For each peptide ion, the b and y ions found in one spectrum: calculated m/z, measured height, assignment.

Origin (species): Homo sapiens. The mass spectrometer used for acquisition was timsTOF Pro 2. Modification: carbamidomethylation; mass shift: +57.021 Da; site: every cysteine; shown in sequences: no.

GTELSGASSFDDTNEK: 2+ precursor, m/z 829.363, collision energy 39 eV
288.119 72 "b3"
401.203 64 "b4"
488.235 100 "b5"
491.246 42 "y4"
545.257 80 "b6"
616.294 60 "b7"
703.326 96 "b8"
721.300 35 "y6"
955.400 34 "y8"
1042.432 38 "y9"
1113.469 34 "y10"
1170.491 40 "y11"
1257.523 26 "y12"
1370.607 18 "y13"

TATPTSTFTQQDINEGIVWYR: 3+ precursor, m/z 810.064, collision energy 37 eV
274.140 59 "b3"
338.182 53 "y2"
518.764 75 "y8(2+)"
524.262 52 "y3"
559.272 67 "b6"
623.330 48 "y4"
660.320 64 "b7"
736.414 50 "y5"
793.436 43 "y6"
807.388 47 "b8"
922.478 62 "y7"
978.976 78 "y16(2+)"
1036.495 55 "b10"
1036.521 100 "y8"
1264.632 44 "y10"
1392.664 49 "b13"
1392.691 68 "y11"

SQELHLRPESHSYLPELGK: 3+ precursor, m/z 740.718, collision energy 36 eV
345.140 94 "b3"
458.225 100 "b4"
543.314 71 "y5"
657.831 68 "b11(2+)"
839.421 71 "b14(2+)"
938.507 42 "y16(2+)"
952.469 52 "b16(2+)"
1003.029 88 "y17(2+)"

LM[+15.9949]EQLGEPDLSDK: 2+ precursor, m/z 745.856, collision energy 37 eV
261.127 100 "b2"
349.172 45 "y3"
390.169 97 "b3"
462.256 54 "y4"
631.312 64 "b5"
674.336 48 "y6"
688.333 64 "b6"
817.376 28 "b7"
860.400 82 "y8"
973.484 30 "y9"
1230.585 6 "y11"

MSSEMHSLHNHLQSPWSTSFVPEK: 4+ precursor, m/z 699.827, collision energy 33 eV
276.155 67 "y2"
373.208 58 "y3"
404.216 74 "y7(2+)"
452.189 25 "b8(2+)"
472.277 20 "y4"
589.298 68 "y10(2+)"
619.345 66 "y5"
646.269 100 "b11(2+)"
702.811 45 "b12(2+)"
706.377 72 "y6"
766.840 48 "b13(2+)"
807.425 46 "y7"
810.356 59 "b14(2+)"
858.883 42 "b15(2+)"
894.457 40 "y8"
947.466 27 "y16(2+)"
951.922 37 "b16(2+)"
995.438 56 "b17(2+)"
1040.429 20 "b9"
1154.472 21 "b10"
1177.589 28 "y10"

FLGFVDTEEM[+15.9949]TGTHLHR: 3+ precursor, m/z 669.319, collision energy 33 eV
261.160 100 "b2"
312.178 42 "y2"
318.181 54 "b3"
425.262 83 "y3"
465.250 46 "b4"
484.740 63 "y8(2+)"
562.321 29 "y4"
613.783 61 "y10(2+)"
664.307 47 "y11(2+)"
720.390 35 "y6"
721.820 58 "y12(2+)"
771.354 30 "y13(2+)"
780.393 37 "b7"
821.438 30 "y7"
844.888 58 "y14(2+)"
873.399 84 "y15(2+)"
929.941 80 "y16(2+)"
968.473 13 "y8"
1097.516 34 "y9"
1226.558 4 "y10"
1444.630 32 "b13"

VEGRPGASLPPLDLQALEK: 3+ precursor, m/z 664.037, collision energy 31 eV
229.118 1 "b2"
276.155 4 "y2"
334.180 1 "b7(2+)"
351.213 2 "y6(2+)"
377.696 4 "b8(2+)"
389.239 3 "y3"
408.727 1 "y7(2+)"
434.238 12 "b9(2+)"
442.241 4 "b4"
460.277 4 "y4"
465.269 2 "y8(2+)"
482.764 13 "b10(2+)"
513.795 11 "y9(2+)"
531.291 4 "b11(2+)"
539.294 1 "b5"
562.322 89 "y10(2+)"
587.833 2 "b12(2+)"
588.335 5 "y5"
596.315 2 "b6"
618.864 2 "y11(2+)"
645.346 2 "b13(2+)"
667.352 4 "b7"
701.419 5 "y6"
701.888 3 "b14(2+)"
726.409 2 "y14(2+)"
754.384 26 "b8"
765.917 2 "b15(2+)"
774.935 1 "y15(2+)"
801.436 1 "b16(2+)"
816.446 13 "y7"
852.986 1 "y16(2+)"
857.978 1 "b17(2+)"
867.468 100 "b9"
881.497 6 "y17(2+)"
922.499 1 "b18(2+)"
929.530 7 "y8"
946.018 4 "y18(2+)"
964.521 2 "b10"
1026.583 38 "y9"
1061.574 1 "b11"
1123.636 16 "y10"
1174.658 1 "b12"
1236.720 1 "y11"
1289.685 1 "b13"
1323.752 1 "y12"
1402.769 1 "b14"

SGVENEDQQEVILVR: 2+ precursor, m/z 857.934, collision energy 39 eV
244.129 40 "b3"
274.187 36 "y2"
373.172 26 "b4"
387.271 20 "y3"
487.215 29 "b5"
500.355 100 "y4"
599.424 43 "y5"
616.257 58 "b6"
728.466 47 "y6"
731.284 14 "b7"
856.525 41 "y7"
859.343 23 "b8"
984.584 22 "y8"
1099.611 30 "y9"
1116.444 17 "b10"
1215.512 23 "b11"
1228.653 12 "y10"
1328.596 24 "b12"
1342.696 22 "y11"
1540.749 28 "b14"

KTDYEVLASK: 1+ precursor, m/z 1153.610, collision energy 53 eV
305.182 61 "y3"
418.266 71 "y4"
637.283 100 "b5"
736.351 85 "b6"
849.435 44 "b7"
1025.515 35 "y9"

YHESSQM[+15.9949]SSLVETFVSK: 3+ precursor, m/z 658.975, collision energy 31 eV
234.145 41 "y2"
301.130 31 "b2"
366.651 59 "b6(2+)"
405.224 44 "y7(2+)"
430.172 38 "b3"
440.169 34 "b7(2+)"
461.766 53 "y8(2+)"
480.282 27 "y4"
483.685 16 "b8(2+)"
517.204 32 "b4"
581.329 39 "y5"
583.743 25 "b10(2+)"
604.236 29 "b5"
622.316 61 "y11(2+)"
633.277 50 "b11(2+)"
697.798 14 "b12(2+)"
710.372 69 "y6"
732.295 59 "b6"
809.440 100 "y7"
879.330 25 "b7"
922.524 45 "y8"
966.362 30 "b8"
1009.556 22 "y9"
1053.394 22 "b9"
1096.589 28 "y10"
1166.478 14 "b10"
1243.624 16 "y11"
1265.547 44 "b11"